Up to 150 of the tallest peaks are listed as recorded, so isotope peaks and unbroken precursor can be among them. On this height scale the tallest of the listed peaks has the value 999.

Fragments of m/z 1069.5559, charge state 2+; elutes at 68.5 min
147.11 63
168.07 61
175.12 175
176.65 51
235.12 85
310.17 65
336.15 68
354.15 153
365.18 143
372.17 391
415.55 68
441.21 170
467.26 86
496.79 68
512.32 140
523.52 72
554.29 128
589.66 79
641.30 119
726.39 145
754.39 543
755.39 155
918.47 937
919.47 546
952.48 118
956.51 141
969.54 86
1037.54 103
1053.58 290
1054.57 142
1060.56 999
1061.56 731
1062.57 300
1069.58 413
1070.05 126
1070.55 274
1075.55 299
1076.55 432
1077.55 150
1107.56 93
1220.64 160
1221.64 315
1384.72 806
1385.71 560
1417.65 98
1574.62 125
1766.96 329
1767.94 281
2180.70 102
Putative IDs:
  FSHPTALPQQIPSQQLMSK (90%)
Modifications: none; Calculated monoisotopic mass: 2137.0990 Da; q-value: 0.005; Neutral mass: 2137.097 Da
Annotated peaks:
mz,ion
147.11,y(1)
235.12,int(HP)
354.15,b(3)-18
365.18,y(3)
372.17,b(3)
441.21,int(PSQQ)
467.26,int(LPQQ)
554.29,b(10)^2
641.30,b(6)
726.39,a(7)
754.39,b(7)
755.39,b(7) 13C
918.47,y(8)
919.47,y(8) 13C
1060.56,p-18^2
1107.56,b(10)
1220.64,b(11)
1384.72,y(12)
1766.96,y(16)

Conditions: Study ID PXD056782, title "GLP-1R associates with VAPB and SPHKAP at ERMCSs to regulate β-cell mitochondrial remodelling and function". Origin (species): Rattus norvegicus. The sample was digested using trypsin. Mass spectrometer Q Exactive, fragmentation HCD.